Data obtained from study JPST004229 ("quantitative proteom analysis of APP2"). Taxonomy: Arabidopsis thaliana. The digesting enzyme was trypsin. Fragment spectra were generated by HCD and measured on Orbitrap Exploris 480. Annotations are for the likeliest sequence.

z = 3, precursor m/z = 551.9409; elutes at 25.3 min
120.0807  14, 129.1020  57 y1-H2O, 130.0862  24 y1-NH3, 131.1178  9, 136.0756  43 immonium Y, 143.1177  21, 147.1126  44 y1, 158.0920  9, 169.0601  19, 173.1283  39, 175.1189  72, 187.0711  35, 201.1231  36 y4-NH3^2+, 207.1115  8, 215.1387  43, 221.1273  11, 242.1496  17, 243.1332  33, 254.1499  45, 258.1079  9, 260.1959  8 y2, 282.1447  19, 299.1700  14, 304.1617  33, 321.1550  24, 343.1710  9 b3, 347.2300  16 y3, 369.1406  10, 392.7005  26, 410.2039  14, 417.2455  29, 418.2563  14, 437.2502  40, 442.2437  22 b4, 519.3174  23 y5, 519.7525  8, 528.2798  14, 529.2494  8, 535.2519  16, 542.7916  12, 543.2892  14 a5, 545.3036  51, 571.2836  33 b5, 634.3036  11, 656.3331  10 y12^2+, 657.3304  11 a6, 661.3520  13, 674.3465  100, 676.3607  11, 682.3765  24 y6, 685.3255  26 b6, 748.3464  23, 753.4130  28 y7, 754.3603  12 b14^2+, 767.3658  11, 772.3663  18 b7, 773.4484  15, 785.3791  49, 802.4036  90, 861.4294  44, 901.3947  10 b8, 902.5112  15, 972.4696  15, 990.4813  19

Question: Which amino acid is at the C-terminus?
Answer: Lysine (K)

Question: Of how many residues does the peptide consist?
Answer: Number of residues: 15.

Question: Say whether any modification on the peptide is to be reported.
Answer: Modifications to report: none.

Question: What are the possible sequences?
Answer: RGEVENSEAYTASLK - 99%

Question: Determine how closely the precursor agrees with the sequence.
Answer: Compared with the calculated m/z (551.9408), the error amounts to +0.2 ppm.